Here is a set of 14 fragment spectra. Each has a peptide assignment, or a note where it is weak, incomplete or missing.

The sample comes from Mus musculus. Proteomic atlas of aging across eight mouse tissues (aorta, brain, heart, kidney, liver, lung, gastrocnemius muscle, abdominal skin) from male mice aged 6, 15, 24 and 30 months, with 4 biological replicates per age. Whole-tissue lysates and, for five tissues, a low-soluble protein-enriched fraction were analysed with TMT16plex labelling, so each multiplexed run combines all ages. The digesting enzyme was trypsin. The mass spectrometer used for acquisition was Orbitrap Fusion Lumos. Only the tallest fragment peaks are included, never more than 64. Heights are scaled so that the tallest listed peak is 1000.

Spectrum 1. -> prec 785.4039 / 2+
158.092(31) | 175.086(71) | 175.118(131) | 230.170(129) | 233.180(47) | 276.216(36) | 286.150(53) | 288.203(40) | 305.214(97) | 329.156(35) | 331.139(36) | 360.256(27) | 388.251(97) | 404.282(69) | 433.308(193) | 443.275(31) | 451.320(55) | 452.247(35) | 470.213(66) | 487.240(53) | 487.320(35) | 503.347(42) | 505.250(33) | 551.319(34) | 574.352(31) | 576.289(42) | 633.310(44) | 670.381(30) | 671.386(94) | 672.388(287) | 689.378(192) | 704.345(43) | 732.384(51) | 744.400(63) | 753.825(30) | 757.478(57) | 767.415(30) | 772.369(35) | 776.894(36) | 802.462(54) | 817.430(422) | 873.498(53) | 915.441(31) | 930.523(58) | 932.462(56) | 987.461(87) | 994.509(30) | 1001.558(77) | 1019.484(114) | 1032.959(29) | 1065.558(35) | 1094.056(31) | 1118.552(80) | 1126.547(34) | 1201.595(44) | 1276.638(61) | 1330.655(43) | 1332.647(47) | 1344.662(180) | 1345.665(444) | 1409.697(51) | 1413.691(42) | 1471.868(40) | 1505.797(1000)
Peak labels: 175.118: y1, 505.250: y3, 576.289: y4, 633.310: y5, 704.345: y6, 817.430: y7, 932.462: y8, 1019.484: y9, 1118.552: y10, 452.247: b1, 551.319: b2, 994.509: b7, 1065.558: b8, 158.092: y1-17, 286.150: y2-17, 487.240: y3-18, 915.441: y8-17, 487.320: b2-64, 574.352: b3-64, 689.378: b4-64, 802.462: b5-64, 873.498: b6-64, 930.523: b7-64, 1001.558: b8-64, 776.894: parent-17(2+), 331.139: internal GAW[Oxidation], 305.214: cleaved tag
Ranking:
* [TMTpro]-M[Oxidation]VSDIAGAW[Oxidation]QR (likely)

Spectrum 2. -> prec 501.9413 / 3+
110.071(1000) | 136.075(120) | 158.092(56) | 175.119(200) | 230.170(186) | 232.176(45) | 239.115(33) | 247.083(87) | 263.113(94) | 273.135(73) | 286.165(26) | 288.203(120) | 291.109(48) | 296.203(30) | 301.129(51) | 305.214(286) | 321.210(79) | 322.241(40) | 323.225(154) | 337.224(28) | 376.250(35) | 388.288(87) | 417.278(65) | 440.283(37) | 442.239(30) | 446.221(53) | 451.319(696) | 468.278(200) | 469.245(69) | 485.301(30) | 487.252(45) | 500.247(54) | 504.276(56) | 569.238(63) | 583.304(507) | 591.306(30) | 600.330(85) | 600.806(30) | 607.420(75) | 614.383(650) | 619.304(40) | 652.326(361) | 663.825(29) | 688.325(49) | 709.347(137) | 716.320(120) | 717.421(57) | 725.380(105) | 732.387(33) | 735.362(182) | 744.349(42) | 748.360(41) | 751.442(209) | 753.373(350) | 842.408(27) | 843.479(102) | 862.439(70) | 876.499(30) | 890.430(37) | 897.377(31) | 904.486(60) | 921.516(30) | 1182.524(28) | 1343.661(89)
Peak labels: 451.319: y1, 614.383: y2, 751.442: y3, 921.516: y5, 468.278: b1, 583.304: b2, 652.326: b3, 753.373: b4, 890.430: b5, 904.486: y5-17, 735.362: b4-18, 440.283: a1, 725.380: a4, 862.439: a5, 239.115: internal TH, 273.135: internal HY-28, 301.129: internal HY, 110.071: Imm-H, 136.075: Imm-Y, 305.214: cleaved tag
Ranking:
* [TMTpro]-YDS[Dehydrated]THYK[TMTpro] (likely)
* [TMTpro]-YDST[Dehydrated]HYK[TMTpro] (long shot)

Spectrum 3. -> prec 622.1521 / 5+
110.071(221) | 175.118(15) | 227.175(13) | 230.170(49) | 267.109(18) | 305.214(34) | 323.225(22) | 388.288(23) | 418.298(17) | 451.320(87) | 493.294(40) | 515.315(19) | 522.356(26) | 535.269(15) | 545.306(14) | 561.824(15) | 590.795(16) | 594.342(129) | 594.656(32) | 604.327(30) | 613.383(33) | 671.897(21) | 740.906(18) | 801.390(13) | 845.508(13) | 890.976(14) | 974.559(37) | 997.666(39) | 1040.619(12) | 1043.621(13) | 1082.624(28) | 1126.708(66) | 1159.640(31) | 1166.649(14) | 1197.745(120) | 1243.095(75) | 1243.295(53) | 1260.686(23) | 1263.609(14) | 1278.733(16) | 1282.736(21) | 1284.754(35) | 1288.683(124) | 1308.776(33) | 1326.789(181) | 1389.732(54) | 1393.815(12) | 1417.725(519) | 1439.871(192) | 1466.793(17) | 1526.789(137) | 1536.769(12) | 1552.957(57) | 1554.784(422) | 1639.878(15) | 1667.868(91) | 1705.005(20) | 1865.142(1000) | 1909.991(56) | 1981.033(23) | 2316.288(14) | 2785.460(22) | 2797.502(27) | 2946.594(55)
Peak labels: 451.320: y1, 997.666: y3, 1126.708: y4, 1197.745: y5, 1326.789: y6, 1439.871: y7, 1552.957: y8, 845.508: y9(2+), 418.298: b1, 974.559: b6, 1159.640: b8, 1288.683: b9, 1417.725: b10, 1554.784: b11, 1667.868: b12, 890.976: b13(2+), 1909.991: b14, 1981.033: b15, 1308.776: y6-18, 1536.769: b11-18, 1260.686: a9, 1389.732: a10, 1526.789: a11, 1639.878: a12, 227.175: internal LL, 267.109: internal EH, 110.071: Imm-H, 305.214: cleaved tag
Ranking:
* [TMTpro]-LGLRN[Deamidated]DNAEEHLLEAENK[TMTpro]K[TMTpro] (likely)
* [TMTpro]-LGLRNDN[Deamidated]AEEHLLEAENK[TMTpro]K[TMTpro] (long shot)

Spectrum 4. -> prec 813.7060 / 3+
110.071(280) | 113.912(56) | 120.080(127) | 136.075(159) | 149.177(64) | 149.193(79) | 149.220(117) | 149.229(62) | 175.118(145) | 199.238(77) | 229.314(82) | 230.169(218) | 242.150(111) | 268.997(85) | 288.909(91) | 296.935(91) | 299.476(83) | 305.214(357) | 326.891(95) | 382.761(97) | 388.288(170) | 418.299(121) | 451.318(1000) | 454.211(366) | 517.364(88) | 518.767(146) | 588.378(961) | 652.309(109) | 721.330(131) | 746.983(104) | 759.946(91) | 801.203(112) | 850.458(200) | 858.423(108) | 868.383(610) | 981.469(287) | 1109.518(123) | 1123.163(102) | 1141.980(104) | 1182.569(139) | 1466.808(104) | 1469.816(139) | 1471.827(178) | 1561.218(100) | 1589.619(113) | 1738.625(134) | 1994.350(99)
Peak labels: 451.318: y1, 588.378: y2, 850.458: y4, 518.767: y6(2+), 454.211: b1, 652.309: b3, 868.383: b5, 981.469: b6, 1109.518: b7, 721.330: b4-18, 242.150: internal IQ, 110.071: Imm-H, 305.214: cleaved tag
Ranking:
* [+304.2071]-C[+45.9877]PTSEIQC[+45.9877]GSGEC[+45.9877]IHK[+304.2071] at M+1 (very likely)

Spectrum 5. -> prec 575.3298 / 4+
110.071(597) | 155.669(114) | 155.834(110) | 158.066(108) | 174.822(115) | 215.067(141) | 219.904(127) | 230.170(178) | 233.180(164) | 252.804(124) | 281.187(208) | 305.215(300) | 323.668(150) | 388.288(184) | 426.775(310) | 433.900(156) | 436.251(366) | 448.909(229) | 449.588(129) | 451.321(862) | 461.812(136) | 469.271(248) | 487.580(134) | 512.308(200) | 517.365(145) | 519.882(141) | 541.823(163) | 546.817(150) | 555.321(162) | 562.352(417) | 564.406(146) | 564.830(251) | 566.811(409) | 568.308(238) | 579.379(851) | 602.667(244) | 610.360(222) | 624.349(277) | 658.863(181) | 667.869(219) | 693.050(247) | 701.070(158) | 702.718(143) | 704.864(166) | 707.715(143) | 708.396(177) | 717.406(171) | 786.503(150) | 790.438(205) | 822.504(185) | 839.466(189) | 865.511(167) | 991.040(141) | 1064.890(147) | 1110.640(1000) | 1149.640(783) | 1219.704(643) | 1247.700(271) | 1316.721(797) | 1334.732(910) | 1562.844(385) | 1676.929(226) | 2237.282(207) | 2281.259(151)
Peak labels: 451.321: y1, 865.511: y4, 426.775: b2(2+), 512.308: b4(2+), 1110.640: b5, 1247.700: b6, 624.349: b6(2+), 1334.732: b7, 667.869: b7(2+), 717.406: b8(2+), 1562.844: b9, 562.352: y2-18, 546.817: b5-18(2+), 1316.721: b7-18, 658.863: b7-18(2+), 708.396: b8-18(2+), 1219.704: a6, 110.071: Imm-H, 305.215: cleaved tag
Ranking:
* [TMTpro]-K[TMTpro]DGNSHSVERQ[Deamidated]K[TMTpro] (likely)
* [TMTpro]-K[TMTpro]DGNSHSVERQK[TMTpro] at M+1 (long shot)

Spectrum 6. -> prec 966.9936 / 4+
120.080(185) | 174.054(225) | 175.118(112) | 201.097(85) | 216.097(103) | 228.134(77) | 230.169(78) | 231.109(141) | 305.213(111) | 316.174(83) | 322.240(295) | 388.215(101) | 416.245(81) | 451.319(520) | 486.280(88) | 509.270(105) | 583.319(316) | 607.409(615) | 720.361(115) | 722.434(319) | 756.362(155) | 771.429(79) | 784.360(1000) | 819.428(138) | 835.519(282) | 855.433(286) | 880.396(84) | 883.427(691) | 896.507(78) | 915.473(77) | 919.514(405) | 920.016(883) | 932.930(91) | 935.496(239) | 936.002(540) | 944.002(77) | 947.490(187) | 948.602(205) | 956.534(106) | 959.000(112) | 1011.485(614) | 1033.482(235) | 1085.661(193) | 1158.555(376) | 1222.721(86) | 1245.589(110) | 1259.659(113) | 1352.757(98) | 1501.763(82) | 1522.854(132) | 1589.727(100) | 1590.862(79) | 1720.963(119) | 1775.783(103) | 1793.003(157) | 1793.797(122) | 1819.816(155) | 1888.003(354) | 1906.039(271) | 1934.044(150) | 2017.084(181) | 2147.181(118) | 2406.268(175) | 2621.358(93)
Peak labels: 451.319: y1, 607.409: y3, 722.434: y4, 835.519: y5, 948.602: y6, 1085.661: y7, 1222.721: y8, 1720.963: y12, 896.507: y13(2+), 1906.039: y14, 2147.181: y16, 509.270: b2, 784.360: b4, 883.427: b5, 1011.485: b6, 1158.555: b7, 1245.589: b8, 1589.727: b11, 1590.862: y11-17, 2017.084: y15-17, 720.361: b4-64, 819.428: b5-64, 947.490: b6-64, 756.362: a4, 855.433: a5, 216.097: internal SQ, 228.134: internal VQ, 120.080: Imm-F, 305.213: cleaved tag
Ranking:
* [TMTpro]-GM[Oxidation]GW[Dioxidation]VQFSSQEELQNALQQEHHIIDGVK[TMTpro] (very likely)
Modifications: a TMTpro tag on the N-terminus, oxidation on M2, dioxidation on W4 and a TMTpro tag on K28
Elemental formula: C156[13C]14H264N42[15N]4O54S
Mass error: +1.4 ppm

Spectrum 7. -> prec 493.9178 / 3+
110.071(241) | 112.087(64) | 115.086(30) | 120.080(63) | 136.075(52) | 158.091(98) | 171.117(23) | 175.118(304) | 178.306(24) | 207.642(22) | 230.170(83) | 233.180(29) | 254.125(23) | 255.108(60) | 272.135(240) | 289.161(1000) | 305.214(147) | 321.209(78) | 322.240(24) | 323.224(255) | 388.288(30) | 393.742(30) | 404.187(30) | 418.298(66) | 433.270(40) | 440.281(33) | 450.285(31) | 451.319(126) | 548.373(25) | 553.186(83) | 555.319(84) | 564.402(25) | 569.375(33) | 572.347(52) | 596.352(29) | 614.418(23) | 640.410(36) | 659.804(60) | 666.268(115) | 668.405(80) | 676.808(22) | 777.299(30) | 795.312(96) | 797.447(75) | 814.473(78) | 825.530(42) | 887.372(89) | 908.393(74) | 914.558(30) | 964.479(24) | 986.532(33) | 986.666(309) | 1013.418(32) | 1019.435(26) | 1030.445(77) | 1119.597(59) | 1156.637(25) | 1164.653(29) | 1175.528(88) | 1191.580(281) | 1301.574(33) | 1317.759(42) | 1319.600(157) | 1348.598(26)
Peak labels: 175.118: y1, 289.161: y2, 404.187: y3, 553.186: y4, 666.268: y5, 795.312: y6, 908.393: y7, 572.347: b2, 814.473: b4, 1191.580: b7, 158.091: y1-17, 272.135: y2-17, 777.299: y6-18, 555.319: b2-17, 668.405: b3-17, 797.447: b4-17, 112.087: Imm-R-17, 305.214: cleaved tag
Ranking:
* [+304.2071]-E[-18.0106]RLELC[+45.9877]DNR (toss-up)

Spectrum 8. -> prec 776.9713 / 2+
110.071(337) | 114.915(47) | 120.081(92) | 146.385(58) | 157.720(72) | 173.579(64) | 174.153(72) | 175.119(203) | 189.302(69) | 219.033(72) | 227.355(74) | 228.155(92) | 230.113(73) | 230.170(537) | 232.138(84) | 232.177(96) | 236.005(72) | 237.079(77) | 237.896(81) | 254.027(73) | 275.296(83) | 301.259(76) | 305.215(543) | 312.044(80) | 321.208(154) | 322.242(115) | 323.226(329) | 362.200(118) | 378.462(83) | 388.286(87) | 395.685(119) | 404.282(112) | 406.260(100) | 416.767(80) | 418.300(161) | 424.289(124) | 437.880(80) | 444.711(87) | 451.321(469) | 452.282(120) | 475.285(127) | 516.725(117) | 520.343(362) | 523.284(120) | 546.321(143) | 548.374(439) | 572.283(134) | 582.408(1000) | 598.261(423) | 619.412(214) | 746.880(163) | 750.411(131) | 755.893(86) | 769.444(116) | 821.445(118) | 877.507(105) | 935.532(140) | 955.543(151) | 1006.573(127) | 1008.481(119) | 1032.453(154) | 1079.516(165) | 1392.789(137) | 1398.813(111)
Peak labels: 451.321: y1, 548.374: y2, 619.412: y3, 523.284: b1, 750.411: b3, 821.445: b4, 305.215: cleaved tag
Ranking:
* [TMTpro]-W[Dioxidation]INAIAPK[TMTpro] (toss-up)

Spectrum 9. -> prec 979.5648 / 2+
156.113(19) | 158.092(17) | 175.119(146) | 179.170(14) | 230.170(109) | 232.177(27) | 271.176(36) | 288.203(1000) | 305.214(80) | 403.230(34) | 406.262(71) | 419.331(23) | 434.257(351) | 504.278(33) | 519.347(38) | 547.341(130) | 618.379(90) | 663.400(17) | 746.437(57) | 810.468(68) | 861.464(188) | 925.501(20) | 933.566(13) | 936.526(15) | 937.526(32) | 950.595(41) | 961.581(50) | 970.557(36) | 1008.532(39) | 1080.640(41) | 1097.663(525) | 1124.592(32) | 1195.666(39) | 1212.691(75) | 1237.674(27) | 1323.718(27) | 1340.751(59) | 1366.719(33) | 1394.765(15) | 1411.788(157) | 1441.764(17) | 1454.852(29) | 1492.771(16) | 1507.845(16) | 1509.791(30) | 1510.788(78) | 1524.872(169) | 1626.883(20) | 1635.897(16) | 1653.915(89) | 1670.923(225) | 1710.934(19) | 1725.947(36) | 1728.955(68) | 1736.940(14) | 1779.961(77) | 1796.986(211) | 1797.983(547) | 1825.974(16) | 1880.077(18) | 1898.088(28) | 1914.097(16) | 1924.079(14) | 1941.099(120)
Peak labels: nothing assigned
Ranking: no confident match

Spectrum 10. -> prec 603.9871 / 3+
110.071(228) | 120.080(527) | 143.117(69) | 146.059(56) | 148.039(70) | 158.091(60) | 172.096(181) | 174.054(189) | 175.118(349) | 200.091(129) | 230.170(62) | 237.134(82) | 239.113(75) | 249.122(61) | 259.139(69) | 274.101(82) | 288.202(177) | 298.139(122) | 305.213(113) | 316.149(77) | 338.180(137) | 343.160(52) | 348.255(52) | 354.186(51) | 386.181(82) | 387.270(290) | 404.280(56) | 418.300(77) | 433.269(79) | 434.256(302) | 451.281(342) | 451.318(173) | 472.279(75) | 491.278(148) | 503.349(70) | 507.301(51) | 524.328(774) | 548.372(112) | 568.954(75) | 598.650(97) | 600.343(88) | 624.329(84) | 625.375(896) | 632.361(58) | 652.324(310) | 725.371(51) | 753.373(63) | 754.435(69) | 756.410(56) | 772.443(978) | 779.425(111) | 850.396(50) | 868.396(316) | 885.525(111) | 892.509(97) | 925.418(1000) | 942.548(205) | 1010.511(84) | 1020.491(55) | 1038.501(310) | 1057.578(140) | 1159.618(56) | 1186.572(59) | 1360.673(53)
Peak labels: 175.118: y1, 288.202: y2, 387.270: y3, 524.328: y4, 625.375: y5, 772.443: y6, 885.525: y7, 942.548: y8, 1057.578: y9, 434.256: b1, 652.324: b2, 753.373: b3, 868.396: b4, 925.418: b5, 1038.501: b6, 158.091: y1-17, 507.301: y4-17, 754.435: y6-18, 1020.491: b6-18, 624.329: a2, 725.371: a3, 1010.511: a6, 237.134: internal HV, 239.113: internal TH, 249.122: internal FT, 274.101: internal TDG, 338.180: internal THV, 386.181: internal FTH, 110.071: Imm-H, 120.080: Imm-F, 305.213: cleaved tag
Ranking:
* [TMTpro]-EW[Dioxidation]TDGLFTHVLR (very likely)
Modifications: a TMTpro tag on the N-terminus and dioxidation on W2
Elemental formula: C76[13C]7H125N19[15N]2O24
Mass error: +0.7 ppm

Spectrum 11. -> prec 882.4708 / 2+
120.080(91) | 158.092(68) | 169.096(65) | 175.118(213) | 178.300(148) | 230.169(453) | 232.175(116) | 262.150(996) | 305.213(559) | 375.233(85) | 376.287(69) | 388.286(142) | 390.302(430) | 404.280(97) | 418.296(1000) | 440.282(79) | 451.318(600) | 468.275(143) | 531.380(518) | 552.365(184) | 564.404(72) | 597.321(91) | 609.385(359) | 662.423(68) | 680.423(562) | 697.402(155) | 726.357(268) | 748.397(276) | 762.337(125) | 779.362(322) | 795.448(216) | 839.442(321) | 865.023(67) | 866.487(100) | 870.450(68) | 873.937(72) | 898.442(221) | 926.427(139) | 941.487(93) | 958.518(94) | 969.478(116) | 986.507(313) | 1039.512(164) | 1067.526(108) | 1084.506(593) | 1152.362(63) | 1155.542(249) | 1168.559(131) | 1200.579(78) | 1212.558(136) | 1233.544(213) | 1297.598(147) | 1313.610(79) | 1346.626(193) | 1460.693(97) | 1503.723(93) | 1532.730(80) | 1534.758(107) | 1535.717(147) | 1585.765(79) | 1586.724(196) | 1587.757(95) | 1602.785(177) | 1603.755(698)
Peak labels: 451.318: y1, 552.365: y2, 609.385: y3, 680.423: y4, 795.448: y5, 866.487: y6, 1233.544: y8, 1346.626: y9, 418.296: b1, 531.380: b2, 898.442: b4, 969.478: b5, 1084.506: b6, 1155.542: b7, 1212.558: b8, 1313.610: b9, 1067.526: y7-17, 390.302: a1, 870.450: a4, 941.487: a5, 305.213: cleaved tag
Ranking:
* [+304.2071]-LLC[+45.9877]W[+31.9898]ADAGTK[+304.2071] (toss-up)

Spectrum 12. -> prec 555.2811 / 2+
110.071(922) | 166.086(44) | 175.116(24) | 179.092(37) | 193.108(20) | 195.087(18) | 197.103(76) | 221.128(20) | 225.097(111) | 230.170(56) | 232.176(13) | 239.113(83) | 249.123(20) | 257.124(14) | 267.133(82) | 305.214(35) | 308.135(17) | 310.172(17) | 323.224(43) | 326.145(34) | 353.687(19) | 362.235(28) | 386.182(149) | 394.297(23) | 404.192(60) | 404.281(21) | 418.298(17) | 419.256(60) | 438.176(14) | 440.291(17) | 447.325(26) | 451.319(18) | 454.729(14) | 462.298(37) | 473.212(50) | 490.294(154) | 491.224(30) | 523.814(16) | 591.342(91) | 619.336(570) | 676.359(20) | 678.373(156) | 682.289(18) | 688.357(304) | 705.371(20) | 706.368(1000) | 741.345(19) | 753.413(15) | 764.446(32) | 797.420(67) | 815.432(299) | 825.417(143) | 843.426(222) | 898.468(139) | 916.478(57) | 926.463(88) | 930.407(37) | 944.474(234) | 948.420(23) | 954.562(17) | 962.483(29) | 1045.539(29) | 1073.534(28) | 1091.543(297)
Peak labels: 166.086: y1, 267.133: y2, 404.192: y3, 491.224: y4, 362.235: b1, 419.256: b2, 490.294: b3, 619.336: b4, 706.368: b5, 843.426: b6, 944.474: b7, 249.123: y2-18, 386.182: y3-18, 473.212: y4-18, 688.357: b5-18, 825.417: b6-18, 926.463: b7-18, 462.298: a3, 591.342: a4, 678.373: a5, 815.432: a6, 916.478: a7, 197.103: internal SH-28, 225.097: internal SH, 239.113: internal HT, 308.135: internal SHT-18, 326.145: internal SHT, 110.071: Imm-H, 305.214: cleaved tag
Ranking:
* [TMTpro]-GGAESHTF (near certain)
Modifications: a TMTpro tag on the N-terminus
Elemental formula: C42[13C]7H73N11[15N]2O16
Mass error: +0.2 ppm
Cleavage: one end was not made by the enzyme

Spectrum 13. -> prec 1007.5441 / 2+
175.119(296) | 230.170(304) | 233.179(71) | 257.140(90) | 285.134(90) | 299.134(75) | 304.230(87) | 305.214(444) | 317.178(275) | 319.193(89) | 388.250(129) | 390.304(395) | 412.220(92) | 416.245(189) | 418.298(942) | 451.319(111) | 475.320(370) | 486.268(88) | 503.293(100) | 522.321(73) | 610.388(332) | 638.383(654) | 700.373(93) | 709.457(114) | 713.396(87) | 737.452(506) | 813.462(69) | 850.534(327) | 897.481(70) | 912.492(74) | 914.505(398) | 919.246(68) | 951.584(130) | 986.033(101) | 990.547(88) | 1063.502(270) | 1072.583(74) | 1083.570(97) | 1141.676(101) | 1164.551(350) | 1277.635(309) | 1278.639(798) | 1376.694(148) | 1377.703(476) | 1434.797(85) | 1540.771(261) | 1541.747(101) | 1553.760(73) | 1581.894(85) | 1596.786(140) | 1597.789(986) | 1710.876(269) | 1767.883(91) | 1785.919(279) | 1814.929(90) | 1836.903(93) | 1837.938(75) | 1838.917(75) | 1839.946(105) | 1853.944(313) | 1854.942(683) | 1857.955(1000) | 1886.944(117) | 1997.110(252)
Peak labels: 175.119: y1, 503.293: y5, 914.505: y9, 1063.502: y10, 1164.551: y11, 1277.635: y12, 1376.694: y13, 1596.786: y15, 418.298: b1, 475.320: b2, 638.383: b3, 737.452: b4, 850.534: b5, 951.584: b6, 486.268: y5-17, 713.396: y7-17, 897.481: y9-17, 390.304: a1, 610.388: a3, 709.457: a4, 299.134: internal PSN, 412.220: internal PSNL, 305.214: cleaved tag
Ranking:
* [+304.2071]-LGYVLTC[+45.9877]PSNLGTGLR (very likely)

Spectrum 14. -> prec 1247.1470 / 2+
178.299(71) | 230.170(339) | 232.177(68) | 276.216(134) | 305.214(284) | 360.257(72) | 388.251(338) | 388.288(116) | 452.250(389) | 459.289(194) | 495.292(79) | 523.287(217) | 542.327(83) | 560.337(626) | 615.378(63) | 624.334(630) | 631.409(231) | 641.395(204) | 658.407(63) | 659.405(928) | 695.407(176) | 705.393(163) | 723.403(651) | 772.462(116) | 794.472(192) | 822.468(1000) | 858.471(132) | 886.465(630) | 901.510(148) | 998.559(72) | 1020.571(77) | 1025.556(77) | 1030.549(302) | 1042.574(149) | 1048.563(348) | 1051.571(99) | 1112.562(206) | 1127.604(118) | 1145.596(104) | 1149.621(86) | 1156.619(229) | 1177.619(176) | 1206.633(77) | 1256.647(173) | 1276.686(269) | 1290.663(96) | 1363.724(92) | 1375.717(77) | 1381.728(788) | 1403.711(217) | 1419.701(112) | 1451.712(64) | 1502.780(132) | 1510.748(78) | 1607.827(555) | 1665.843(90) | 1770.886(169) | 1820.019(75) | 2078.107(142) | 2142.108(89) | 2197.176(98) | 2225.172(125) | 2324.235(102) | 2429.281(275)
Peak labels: 1042.574: y6, 1156.619: y7, 1381.728: y9, 1607.827: y11, 1770.886: y12, 452.250: b1, 523.287: b2, 624.334: b3, 723.403: b4, 886.465: b5, 1112.562: b7, 1451.712: b10, 2142.108: b13, 1025.556: y6-17, 1363.724: y9-18, 459.289: b2-64, 560.337: b3-64, 659.405: b4-64, 705.393: b4-18, 822.468: b5-64, 1048.563: b7-64, 1820.019: b11-64, 2078.107: b13-64, 2225.172: b14-64, 2324.235: b15-64, 495.292: a2, 695.407: a4, 858.471: a5, 772.462: internal PQNK[TMTpro], 901.510: internal PQNK[TMTpro]E, 998.559: internal PEPQNK[TMTpro], 1030.549: internal PQNK[TMTpro]EE, 305.214: cleaved tag
Ranking:
* [TMTpro]-M[Oxidation]ATVYPEPQNK[TMTpro]EEFVS (near certain)
Modifications: a TMTpro tag on the N-terminus, oxidation on M1 and a TMTpro tag on K11
Elemental formula: C99[13C]14H175N21[15N]4O35S
Mass error: +1.6 ppm
Cleavage: one end was not made by the enzyme